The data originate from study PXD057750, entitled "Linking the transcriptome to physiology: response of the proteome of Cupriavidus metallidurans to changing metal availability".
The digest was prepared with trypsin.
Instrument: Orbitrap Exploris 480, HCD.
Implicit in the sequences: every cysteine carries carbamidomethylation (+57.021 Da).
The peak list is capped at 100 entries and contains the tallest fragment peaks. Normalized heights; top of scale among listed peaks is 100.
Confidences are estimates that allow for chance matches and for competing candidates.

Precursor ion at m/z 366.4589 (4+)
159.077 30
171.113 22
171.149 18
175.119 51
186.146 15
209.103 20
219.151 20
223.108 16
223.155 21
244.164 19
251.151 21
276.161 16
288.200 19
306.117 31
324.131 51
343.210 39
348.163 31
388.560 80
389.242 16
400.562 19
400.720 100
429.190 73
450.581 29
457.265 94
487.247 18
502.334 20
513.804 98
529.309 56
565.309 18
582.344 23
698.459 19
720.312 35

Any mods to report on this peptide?
Yes (deamidation on N7).

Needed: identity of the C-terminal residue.
R, that is, arginine.

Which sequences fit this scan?
IDAHLLN[Deamidated]RPGVTR - 0.99

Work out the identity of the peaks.
y1 = 175.119 | y5 = 529.309 | y6++ = 343.210 | y7++ = 400.720 | y8++ = 457.265 | y9++ = 513.804 | y10+++ = 388.560 | y12+++ = 450.581 | internal AH = 209.103 | internal HL-CO = 223.155 | internal HL = 251.151 | internal DAH = 324.131

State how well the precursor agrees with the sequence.
Calc. m/z 366.4586, error +0.9 ppm.

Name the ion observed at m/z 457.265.
The signal at m/z 457.265 is annotated y8++: the last 8 residues (LNRPGVTR), charge 2+.